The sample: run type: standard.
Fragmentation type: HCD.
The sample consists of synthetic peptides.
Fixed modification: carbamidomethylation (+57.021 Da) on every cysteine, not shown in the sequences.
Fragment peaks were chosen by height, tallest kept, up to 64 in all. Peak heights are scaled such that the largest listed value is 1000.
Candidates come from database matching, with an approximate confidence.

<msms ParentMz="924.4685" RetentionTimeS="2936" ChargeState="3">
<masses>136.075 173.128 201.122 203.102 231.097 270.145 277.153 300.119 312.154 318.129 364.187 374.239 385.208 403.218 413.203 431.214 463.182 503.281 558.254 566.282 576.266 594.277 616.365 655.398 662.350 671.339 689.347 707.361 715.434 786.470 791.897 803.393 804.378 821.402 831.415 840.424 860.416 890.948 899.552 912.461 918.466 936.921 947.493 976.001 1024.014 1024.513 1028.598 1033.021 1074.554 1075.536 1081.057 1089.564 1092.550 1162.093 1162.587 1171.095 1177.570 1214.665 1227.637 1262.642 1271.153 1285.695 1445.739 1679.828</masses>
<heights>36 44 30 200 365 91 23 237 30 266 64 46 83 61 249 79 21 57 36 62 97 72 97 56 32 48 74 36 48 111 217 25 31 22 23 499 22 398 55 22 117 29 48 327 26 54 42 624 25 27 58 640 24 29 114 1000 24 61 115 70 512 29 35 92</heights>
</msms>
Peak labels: {"374.239": "y3 +NIK", "503.281": "y4 +E", "616.365": "y5 +I", "715.434": "y6 +V", "786.470": "y7 +A", "899.552": "y8 +I", "1028.598": "y9 +E", "1214.665": "y11 +GE", "1285.695": "y12 +A", "1445.739": "y13 +C", "791.897": "y14^2+ +H", "1679.828": "y15 +P", "840.424": "y15^2+", "890.948": "y16^2+ +T", "947.493": "y17^2+ +L", "976.001": "y18^2+ +G", "1033.021": "y19^2+ +N", "1089.564": "y20^2+ +L", "1171.095": "y21^2+ +Y", "1227.637": "y22^2+ +I", "1271.153": "y23^2+ +S", "231.097": "b2 +TE", "318.129": "b3 +S", "431.214": "b4 +I", "594.277": "b5 +Y", "707.361": "b6 +L", "821.402": "b7 +N", "1092.550": "b10 +GLT", "936.921": "b17^2+", "831.415": "y15-18^2+", "1024.014": "y19-18^2+", "1024.513": "y19-17^2+", "1081.057": "y20-17^2+", "1162.093": "y21-18^2+", "1162.587": "y21-17^2+", "1262.642": "y23-17^2+", "300.119": "b3-18", "413.203": "b4-18", "576.266": "b5-18", "689.347": "b6-18", "803.393": "b7-18", "804.378": "b7-17", "860.416": "b8-18", "1074.554": "b10-18", "1075.536": "b10-17", "203.102": "a2", "403.218": "a4", "566.282": "a5", "918.466": "precursor-18^3+", "173.128": "internal SI-28", "201.122": "internal SI", "277.153": "internal IY", "364.187": "internal SIY", "136.075": "Y immonium"}
Potential peptides:
1. TESIYLNGLTPHCAGEEIAVIENIK | 99%
Calculated monoisotopic mass: 2770.3847 Da; Matched intensity: 95%; Backbone bonds with an ion: 20 of 24